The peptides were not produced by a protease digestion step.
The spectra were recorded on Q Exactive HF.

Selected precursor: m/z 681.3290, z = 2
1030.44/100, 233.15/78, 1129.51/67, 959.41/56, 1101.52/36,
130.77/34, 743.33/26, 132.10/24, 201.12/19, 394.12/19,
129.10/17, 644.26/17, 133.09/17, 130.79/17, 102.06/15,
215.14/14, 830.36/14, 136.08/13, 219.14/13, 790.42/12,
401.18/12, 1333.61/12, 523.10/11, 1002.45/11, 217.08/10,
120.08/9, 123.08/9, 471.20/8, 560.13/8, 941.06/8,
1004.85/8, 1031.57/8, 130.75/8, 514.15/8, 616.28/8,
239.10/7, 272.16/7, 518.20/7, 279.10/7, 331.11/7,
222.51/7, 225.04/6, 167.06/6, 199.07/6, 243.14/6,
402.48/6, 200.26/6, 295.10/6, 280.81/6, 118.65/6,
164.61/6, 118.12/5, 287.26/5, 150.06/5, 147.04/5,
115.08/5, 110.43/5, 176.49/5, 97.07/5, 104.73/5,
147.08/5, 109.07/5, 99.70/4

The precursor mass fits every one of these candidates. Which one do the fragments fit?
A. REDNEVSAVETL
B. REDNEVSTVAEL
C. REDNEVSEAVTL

Candidate C.

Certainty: 0.99
Assigned peaks: 102.06 [imm(E)], 132.10 [y1], 199.07 [internal SE-18], 201.12 [internal VT], 215.14 [y2-18], 217.08 [internal SE], 233.15 [y2], 272.16 [internal AVT], 401.18 [b3], 471.20 [b8-18^2], 644.26 [b5], 743.33 [b6], 830.36 [b7], 959.41 [b8], 1002.45 [a9], 1030.44 [b9], 1101.52 [a10], 1129.51 [b10]